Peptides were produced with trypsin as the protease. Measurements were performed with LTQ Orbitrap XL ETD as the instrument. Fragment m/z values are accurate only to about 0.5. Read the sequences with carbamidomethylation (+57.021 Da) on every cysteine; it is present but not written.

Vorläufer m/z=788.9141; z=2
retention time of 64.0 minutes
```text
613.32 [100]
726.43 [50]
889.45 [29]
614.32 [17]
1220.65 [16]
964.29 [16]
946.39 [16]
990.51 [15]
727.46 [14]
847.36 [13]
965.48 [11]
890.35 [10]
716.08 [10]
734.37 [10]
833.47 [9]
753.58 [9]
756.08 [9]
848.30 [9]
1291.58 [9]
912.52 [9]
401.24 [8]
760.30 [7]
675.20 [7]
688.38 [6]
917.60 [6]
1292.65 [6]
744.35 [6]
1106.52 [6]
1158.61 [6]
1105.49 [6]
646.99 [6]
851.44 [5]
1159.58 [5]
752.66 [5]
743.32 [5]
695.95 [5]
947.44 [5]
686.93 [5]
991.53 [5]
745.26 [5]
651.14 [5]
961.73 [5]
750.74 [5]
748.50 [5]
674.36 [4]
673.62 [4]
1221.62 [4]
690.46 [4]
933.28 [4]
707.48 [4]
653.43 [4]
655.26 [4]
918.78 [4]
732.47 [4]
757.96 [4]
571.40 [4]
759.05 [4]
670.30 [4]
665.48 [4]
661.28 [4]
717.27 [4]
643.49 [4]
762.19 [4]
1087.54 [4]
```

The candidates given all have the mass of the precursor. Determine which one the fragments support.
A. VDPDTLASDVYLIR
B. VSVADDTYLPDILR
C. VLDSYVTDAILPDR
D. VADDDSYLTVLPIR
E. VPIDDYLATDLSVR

B
Match counts for b and y ions: 1 for A, 12 for B, 2 for C, 2 for D and 1 for E.

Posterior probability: 99%
Assigned peaks: 401.24 y3, 613.32 y5, 614.32 y5+i, 670.30 b7-H2O, 688.38 b7, 695.95 y12^2, 726.43 y6, 727.46 y6+i, 851.44 b8, 889.45 y7, 890.35 y7+i, 946.39 b9-H2O, 947.44 b9-H2O+i, 964.29 b9, 965.48 b9+i, 990.51 y8, 991.53 y8+i, 1087.54 y9-H2O, 1105.49 y9, 1220.65 y10, 1221.62 y10+i, 1291.58 y11, 1292.65 y11+i